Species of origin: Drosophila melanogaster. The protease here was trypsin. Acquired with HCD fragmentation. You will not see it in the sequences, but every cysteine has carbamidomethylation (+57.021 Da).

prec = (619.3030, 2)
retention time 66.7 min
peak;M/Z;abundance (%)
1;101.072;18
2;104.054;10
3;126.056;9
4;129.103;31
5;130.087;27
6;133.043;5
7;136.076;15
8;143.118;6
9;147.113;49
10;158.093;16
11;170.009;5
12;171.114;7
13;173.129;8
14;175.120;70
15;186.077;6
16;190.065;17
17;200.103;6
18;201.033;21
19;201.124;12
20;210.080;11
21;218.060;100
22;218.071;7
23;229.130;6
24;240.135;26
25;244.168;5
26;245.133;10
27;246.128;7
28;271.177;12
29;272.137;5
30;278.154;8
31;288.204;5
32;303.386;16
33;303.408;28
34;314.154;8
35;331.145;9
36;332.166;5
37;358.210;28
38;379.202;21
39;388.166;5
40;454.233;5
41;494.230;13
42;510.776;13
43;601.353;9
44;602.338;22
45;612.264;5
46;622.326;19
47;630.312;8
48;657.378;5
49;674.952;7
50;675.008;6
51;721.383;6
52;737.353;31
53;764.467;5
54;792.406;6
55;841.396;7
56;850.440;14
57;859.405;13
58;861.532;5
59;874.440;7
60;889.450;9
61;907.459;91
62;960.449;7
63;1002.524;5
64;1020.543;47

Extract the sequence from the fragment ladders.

Precursor m/z 619.3030, charge 2+, neutral mass 1236.591 Da.

y series | from C-terminus | start H2O + H+ (19.018):
y1 147.113: +128.095 = K
y2 278.154: +131.041 = M
y3 379.202: +101.048 = T
y4 494.230: +115.028 = D
y5 622.326: +128.096 = K
y6 737.353: +115.027 = D
y7 850.440: +113.087 = L/I
y8 907.459: +57.019 = G
y9 1020.543: +113.084 = L/I
Taking the last y ion from MH+ leaves 217.06 = a gap that could be C(+57.02) + G

Stepping through the b ions from the N-terminus, beginning from a proton (1.007):
b2 218.060: +217.053 = a gap that could be C(+57.02) + G
b3 331.145: +113.085 = L/I
b4 388.166: +57.021 = G
b(n) 859.405: +471.239 = a stretch of undetermined residues
b(n) 960.449: +101.044 = T
From the last b ion to the whole peptide (MH+ - H2O): 259.14 = a gap that could be K + M

Reading, N- to C-terminus: (217.053 Da)LGLDKDTMK (unresolved stretches are given as masses). Mass does not tell L from I, so L stands for either.

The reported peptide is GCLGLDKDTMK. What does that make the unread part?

217.053 = GC(+57.02) (calculated 217.052)
Its calculated mass is 1236.584 Da, and the precursor gives 1236.591.

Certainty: 0.99
Matched peaks:
y1: 147.113
y2: 278.154
y3: 379.202
y4: 494.230
y5: 622.326
y6: 737.353
y7: 850.440
y8: 907.459
y8²⁺: 454.233
y9: 1020.543
y9²⁺: 510.776
b2: 218.060
b3: 331.145
b4: 388.166
b8: 859.405
b9: 960.449
y1-H2O: 129.103
y1-NH3: 130.087
y8-H2O: 889.450
y9-H2O: 1002.524
b8-H2O: 841.396
a2: 190.065
int. LG-CO: 143.118
int. LG: 171.114
Imm-M: 104.054
Imm-C(cam): 133.043